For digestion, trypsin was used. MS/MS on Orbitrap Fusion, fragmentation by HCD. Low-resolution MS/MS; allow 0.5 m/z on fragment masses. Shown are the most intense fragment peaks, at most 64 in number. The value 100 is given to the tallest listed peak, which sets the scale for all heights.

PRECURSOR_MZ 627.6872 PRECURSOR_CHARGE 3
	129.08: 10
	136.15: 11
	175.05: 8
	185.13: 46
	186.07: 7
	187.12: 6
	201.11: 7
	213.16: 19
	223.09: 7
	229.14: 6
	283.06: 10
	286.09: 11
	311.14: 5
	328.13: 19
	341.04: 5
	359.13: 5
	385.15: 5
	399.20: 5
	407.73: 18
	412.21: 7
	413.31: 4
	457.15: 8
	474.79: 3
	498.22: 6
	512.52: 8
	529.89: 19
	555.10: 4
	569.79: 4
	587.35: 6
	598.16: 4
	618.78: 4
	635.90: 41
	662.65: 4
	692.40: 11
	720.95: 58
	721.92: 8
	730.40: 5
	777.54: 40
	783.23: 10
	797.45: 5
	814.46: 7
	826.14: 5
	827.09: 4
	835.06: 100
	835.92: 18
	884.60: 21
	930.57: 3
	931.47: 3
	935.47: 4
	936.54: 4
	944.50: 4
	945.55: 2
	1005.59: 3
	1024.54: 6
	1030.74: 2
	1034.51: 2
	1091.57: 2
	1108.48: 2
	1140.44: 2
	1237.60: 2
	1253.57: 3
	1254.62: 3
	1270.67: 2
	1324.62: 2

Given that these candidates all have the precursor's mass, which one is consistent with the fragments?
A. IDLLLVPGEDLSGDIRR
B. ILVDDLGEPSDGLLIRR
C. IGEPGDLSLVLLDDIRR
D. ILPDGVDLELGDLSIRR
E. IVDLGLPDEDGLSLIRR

E

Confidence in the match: 99%
Marked peaks:
mz,ion
175.05,y1 +R
814.46,y7
407.73,y7^2+
529.89,y9^2+ +ED
587.35,y10^2+ +D
1270.67,y11 +P
635.90,y11^2+
692.40,y12^2+ +L
720.95,y13^2+ +G
777.54,y14^2+ +L
835.06,y15^2+ +D
884.60,y16^2+ +V
213.16,b2 +IV
328.13,b3 +D
498.22,b5 +LG
412.21,b8^2+ +LPD
1237.60,b12
1324.62,b13 +S
797.45,y7-NH3
1253.57,y11-NH3
185.13,a2
1254.62,y11-NH3 iso1